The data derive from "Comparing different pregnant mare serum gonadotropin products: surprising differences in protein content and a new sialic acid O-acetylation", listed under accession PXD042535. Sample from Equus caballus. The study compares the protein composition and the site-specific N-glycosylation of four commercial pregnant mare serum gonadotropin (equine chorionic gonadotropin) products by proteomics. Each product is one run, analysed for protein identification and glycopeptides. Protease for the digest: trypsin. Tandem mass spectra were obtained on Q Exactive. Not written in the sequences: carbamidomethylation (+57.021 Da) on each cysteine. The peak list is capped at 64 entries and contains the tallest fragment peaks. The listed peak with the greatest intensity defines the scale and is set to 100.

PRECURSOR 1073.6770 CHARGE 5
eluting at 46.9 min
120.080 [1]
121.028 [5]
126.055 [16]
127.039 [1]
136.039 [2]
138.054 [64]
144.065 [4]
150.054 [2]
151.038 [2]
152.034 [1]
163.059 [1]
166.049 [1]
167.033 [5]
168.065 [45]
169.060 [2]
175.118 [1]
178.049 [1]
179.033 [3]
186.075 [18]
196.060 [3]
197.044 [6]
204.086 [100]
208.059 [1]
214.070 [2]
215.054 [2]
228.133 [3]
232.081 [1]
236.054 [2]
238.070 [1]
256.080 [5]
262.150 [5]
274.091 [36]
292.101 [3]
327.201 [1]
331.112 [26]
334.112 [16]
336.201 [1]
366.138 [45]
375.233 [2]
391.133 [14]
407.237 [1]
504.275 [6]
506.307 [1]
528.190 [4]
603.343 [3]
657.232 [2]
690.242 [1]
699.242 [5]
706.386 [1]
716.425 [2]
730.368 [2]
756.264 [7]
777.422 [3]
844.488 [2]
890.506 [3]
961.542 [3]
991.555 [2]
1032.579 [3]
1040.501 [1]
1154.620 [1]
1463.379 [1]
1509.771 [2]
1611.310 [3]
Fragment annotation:
y1 +R 175.118
y2 +S 262.150
y3 +I 375.233
y4 +E 504.275
y5 +V 603.343
y6 +L 716.425
y7 +Q 844.488
y8 +F 991.555
y9 +Y 1154.620
b3 +VVH 336.201
b4 +A 407.237
b5 +V 506.307
b7 +EA 706.386
b8 +A 777.422
b9 +L 890.506
b10 +A 961.542
b11 +A 1032.579
HexNAc fragment oxonium 138.054
HexNAc fragment oxonium 144.065
HexNAc-2H2O oxonium 168.065
HexNAc-H2O oxonium 186.075
HexNAc oxonium 204.086
NeuAc-H2O oxonium 274.091
NeuAc oxonium 292.101
HexHexNAc oxonium 366.138
Hex2HexNAc oxonium 528.190
HexHexNAcNeuAc oxonium 657.232
Y0^2+ 1509.771
Y1^2+ 1611.310
int AALA 327.201
immonium F 120.080
Likeliest peptide: VVHAVEAALAAFNAQNNGSYFQLVEISR, glycosylated (about 2345 Da of glycan, composition uncertain), taking the precursor as the M+1 isotope peak
Chance of being right: 90%